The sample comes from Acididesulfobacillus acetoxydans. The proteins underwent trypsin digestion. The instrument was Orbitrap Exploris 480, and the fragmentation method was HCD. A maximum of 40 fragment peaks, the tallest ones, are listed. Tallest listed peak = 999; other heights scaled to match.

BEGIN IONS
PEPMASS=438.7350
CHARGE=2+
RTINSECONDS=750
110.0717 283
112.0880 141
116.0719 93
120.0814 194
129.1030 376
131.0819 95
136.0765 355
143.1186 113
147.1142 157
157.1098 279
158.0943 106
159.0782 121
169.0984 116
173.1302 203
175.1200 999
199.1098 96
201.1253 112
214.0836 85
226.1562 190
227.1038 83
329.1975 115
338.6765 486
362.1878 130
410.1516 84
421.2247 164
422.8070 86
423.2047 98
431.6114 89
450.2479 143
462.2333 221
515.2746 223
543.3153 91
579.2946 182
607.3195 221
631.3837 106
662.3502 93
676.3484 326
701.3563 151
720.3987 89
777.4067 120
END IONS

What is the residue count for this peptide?
Length: 7 residues.

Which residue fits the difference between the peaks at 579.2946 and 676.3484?
Between the peaks lies a gap of 97.0538, matching proline (P), for which the residue mass is 97.0528.

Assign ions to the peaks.
imm. R-NH3 (112.09) | imm. F (120.08) | y1-H2O (157.11) | y1-NH3 (158.09) | a2 (173.13) | y1 (175.12) | b2 (201.13) | y5^2+ (338.68) | y3 (450.25) | y4 (579.29) | y5 (676.35)

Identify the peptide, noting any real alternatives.
1. LSPEFQR - 85%

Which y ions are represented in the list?
y1, y3, y4 and y5.

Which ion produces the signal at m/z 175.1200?
mz=175.1200; ion=y1; description=the last residue (R), charge 1+

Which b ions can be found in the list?
b2.

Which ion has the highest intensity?
It is y1 at m/z 175.1200: the last residue (R), charge 1+.